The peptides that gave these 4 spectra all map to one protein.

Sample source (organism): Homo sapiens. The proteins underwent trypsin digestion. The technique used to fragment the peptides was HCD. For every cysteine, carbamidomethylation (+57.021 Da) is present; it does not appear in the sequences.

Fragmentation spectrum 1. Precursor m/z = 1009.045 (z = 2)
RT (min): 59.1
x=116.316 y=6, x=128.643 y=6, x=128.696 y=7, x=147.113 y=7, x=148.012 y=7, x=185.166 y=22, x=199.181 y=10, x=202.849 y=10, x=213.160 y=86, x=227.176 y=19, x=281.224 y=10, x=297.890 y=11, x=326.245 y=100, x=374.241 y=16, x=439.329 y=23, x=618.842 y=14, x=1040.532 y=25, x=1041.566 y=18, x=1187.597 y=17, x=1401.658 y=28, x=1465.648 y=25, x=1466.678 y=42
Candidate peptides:
  IVILLDYM[Oxidation]FQDLYNLK | confident
Explained peaks:
147.113,y1
185.166,a2
199.181,internal-IL-CO
213.160,b2
227.176,internal-IL
326.245,b3
374.241,y3
439.329,b4

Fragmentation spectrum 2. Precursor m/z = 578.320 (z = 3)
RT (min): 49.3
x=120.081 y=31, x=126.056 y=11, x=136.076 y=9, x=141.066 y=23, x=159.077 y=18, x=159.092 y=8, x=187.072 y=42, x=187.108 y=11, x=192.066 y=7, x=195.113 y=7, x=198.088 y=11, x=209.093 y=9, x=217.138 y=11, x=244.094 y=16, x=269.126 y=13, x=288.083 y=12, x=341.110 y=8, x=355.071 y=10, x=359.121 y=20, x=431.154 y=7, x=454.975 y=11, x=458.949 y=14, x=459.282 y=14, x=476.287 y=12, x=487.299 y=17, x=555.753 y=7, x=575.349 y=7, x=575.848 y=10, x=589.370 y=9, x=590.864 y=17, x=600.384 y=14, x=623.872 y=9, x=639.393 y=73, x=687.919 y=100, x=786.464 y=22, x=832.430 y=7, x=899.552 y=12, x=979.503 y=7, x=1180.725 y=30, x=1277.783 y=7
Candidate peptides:
  ADGDPPPAILWLSPRK | confident
Explained peaks:
159.077,a2
159.092,Imm-W
187.072,b2
195.113,internal-PP
244.094,b3
288.083,internal-DGD
341.110,b4-H2O
359.121,b4
476.287,internal-PPPAI
487.299,y4
589.370,internal-PPPAIL
590.864,y10++
600.384,y5
639.393,y11++
687.919,y12++
786.464,y6
899.552,y7
1180.725,y10
1277.783,y11

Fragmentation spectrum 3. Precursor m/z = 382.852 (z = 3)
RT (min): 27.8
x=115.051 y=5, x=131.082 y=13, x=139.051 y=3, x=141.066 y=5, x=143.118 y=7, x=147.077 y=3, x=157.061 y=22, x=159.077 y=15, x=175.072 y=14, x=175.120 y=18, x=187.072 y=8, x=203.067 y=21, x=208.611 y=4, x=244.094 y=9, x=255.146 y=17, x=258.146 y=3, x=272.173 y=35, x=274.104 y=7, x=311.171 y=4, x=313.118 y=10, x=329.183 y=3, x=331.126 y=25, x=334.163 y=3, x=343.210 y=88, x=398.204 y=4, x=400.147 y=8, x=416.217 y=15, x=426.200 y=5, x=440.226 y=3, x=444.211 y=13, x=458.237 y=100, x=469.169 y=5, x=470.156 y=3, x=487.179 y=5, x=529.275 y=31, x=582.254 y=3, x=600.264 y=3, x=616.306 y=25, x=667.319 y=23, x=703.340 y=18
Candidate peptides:
  SDAGISSADAPR | confident
Explained peaks:
131.082,internal-SA-CO
141.066,internal-SA-H2O
159.077,internal-SA
175.072,a2
175.120,y1
187.072,internal-DA
203.067,b2
244.094,internal-DAG
255.146,y2-NH3
258.146,internal-GIS
272.173,y2
274.104,b3
313.118,b4-H2O
329.183,internal-AGIS
331.126,b4
343.210,y3
416.217,a5
426.200,b5-H2O
440.226,y4-H2O
444.211,b5
458.237,y4
529.275,y5
600.264,b7-H2O
616.306,y6
703.340,y7

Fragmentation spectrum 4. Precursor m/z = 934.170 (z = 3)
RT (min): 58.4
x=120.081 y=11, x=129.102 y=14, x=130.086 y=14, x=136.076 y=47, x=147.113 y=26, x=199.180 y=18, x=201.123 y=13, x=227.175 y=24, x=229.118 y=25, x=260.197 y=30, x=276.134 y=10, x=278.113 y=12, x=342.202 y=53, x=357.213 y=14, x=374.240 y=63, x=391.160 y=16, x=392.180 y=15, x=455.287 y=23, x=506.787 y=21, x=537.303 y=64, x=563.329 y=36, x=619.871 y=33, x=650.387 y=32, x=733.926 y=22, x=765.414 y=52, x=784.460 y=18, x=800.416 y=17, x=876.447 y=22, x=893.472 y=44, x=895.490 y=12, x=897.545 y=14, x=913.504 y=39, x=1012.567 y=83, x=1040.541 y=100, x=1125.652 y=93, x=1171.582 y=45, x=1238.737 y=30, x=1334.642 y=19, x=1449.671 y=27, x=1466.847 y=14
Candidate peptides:
  LDISENKIVILLDYMFQDLYNLK | confident
Explained peaks:
120.081,Imm-F
129.102,y1-H2O
130.086,y1-NH3
136.076,Imm-Y
147.113,y1
199.180,internal-IL-CO
201.123,a2
227.175,internal-IL
229.118,b2
260.197,y2
276.134,internal-FQ
278.113,internal-YN
342.202,b3
357.213,y3-NH3
374.240,y3
391.160,internal-FQD
392.180,internal-LDY
455.287,internal-ILLD
506.787,b9++
537.303,y4
563.329,b10++
619.871,b11++
650.387,y5
733.926,b13++
765.414,y6
800.416,b7
876.447,y7-NH3
893.472,y7
895.490,b8-H2O
913.504,b8
1012.567,b9
1040.541,y8
1125.652,b10
1171.582,y9
1238.737,b11
1334.642,y10
1449.671,y11
1466.847,b13

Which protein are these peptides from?
Leucine-rich repeat and immunoglobulin-like domain-containing nogo receptor-interacting protein 1 (LINGO1, Q96FE5).

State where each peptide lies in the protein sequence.
LDISENKIVILLDYMFQDLYNLK (148-170), IVILLDYMFQDLYNLK (155-170), ADGDPPPAILWLSPRK (448-463), SDAGISSADAPR (602-613).

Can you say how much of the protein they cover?
Covered: 51 of 620 residues = 8%.